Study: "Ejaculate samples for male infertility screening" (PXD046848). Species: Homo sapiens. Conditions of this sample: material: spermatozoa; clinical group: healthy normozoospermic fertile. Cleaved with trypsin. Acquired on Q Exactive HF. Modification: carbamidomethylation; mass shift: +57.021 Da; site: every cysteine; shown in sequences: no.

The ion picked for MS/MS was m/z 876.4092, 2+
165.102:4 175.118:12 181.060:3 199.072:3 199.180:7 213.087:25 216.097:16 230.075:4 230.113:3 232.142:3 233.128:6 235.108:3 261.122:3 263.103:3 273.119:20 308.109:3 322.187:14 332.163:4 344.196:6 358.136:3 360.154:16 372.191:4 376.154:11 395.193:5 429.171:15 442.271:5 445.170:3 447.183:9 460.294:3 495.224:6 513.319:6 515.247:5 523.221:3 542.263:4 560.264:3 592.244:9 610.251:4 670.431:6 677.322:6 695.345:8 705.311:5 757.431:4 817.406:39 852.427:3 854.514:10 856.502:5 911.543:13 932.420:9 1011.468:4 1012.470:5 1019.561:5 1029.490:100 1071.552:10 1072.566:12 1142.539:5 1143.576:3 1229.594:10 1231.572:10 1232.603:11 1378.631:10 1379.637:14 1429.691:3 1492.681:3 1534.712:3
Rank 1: YPDFSIPDGSCPALGR
Estimated confidence: firm
Chemical formula: C77H114N20O25S; Calculated monoisotopic mass: 1750.7985 Da; Mass error: +3.1 ppm; Cleavages seen: 10 of 15; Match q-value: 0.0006; Observed mass: 1750.804 Da; Order taken from the database: Y1-P2, G9-C11, P12-L14
Peak assignments:
| m/z | ion |
|---|---|
| 1029.490 | y10+ |
| 817.406 | y8+ |
| 213.087 | int(PD) |
| 175.118 | y1+ |
| 376.154 | b3+ |
| 1229.594 | y12+ |
| 592.244 | b5-H2O+ |
| 932.420 | y9+ |
| 233.128 | a2+ |
| 495.224 | a4+ |
| 513.319 | y5+ |
| 1012.470 | y10-NH3+ |
| 705.311 | b6-H2O+ |
| 515.247 | y10++ |
| 610.251 | b5+ |
| 1011.468 | y10-H2O+ |
| 523.221 | b4+ |
| 235.108 | int(FS) |
| 263.103 | int(DF) |
| 232.142 | y2+ |
| 261.122 | b2+ |
| 358.136 | b3-H2O+ |